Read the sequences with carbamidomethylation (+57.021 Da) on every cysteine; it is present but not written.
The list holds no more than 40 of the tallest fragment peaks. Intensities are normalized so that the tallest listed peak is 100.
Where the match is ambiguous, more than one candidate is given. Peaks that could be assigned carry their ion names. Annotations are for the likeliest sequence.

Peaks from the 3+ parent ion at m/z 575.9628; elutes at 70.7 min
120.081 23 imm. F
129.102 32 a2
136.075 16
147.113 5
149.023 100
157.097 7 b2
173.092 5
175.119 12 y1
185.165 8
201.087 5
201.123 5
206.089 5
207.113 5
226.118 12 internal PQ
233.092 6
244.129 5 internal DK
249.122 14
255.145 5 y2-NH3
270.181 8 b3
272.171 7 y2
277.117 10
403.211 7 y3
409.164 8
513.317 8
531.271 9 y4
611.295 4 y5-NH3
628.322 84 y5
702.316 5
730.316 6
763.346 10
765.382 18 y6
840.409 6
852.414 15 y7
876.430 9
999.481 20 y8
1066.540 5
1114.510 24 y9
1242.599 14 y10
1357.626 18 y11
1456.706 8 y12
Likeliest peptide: GVIVDKDFSHPQMPR
Probability correct: 99%
Close rivals: nothing close
Modifications: none
Chemical formula: C76H120N22O22S
Mass error: -0.1 ppm
Cleavages seen: 13 of 14
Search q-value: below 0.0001
Protein match: T-complex protein 1 subunit epsilon (G4VF75)
Protein positions: 232-246
Precursor neutral mass: 1724.867 Da
Order not fixed by the main ion series: G1-V2

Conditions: Material from Schistosoma mansoni was analysed. Sample details: material: male posterior third (back end); time: adult, 45 days after mouse infection; sex: male. The proteins underwent trypsin digestion.